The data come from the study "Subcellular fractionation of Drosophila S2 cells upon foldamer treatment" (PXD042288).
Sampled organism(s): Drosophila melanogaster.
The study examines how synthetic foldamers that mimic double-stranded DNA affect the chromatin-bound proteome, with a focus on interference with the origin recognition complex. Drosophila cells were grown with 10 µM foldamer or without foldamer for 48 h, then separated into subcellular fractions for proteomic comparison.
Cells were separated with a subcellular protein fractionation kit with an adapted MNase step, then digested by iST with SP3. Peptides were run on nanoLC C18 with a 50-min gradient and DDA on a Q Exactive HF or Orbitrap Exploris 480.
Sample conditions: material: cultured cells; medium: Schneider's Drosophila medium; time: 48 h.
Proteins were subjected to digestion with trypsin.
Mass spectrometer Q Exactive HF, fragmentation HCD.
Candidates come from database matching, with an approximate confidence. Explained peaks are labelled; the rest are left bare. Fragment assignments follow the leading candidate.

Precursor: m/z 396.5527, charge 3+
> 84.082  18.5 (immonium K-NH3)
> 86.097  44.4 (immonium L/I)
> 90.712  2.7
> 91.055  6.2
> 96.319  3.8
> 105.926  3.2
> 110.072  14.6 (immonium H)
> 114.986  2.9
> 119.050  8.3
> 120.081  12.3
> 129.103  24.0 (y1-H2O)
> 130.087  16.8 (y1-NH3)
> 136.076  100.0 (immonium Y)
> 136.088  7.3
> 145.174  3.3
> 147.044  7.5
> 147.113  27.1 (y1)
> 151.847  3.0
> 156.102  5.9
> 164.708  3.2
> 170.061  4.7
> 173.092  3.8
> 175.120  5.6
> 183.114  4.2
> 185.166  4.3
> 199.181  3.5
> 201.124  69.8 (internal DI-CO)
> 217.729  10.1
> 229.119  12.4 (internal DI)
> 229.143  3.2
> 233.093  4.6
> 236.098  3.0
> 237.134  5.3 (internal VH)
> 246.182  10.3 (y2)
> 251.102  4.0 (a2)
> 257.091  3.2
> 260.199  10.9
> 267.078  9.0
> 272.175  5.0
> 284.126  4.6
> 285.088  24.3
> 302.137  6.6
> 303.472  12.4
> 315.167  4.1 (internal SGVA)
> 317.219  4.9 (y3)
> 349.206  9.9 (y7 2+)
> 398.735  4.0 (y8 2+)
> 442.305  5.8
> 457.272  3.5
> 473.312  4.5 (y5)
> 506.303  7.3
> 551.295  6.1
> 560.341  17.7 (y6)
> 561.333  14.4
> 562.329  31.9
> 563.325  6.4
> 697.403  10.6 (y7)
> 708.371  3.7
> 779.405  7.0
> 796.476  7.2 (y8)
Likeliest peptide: YDIVHSGVAVK (prob. 0.99)
Theoretical neutral mass: 1186.6346 Da; Error: +1.4 ppm; Share of listed intensity explained: 60%; Backbone bonds with an ion: 7 of 10; Measured neutral mass: 1186.636 Da; Residues whose order the peaks leave open: Y1-I3, G7-V8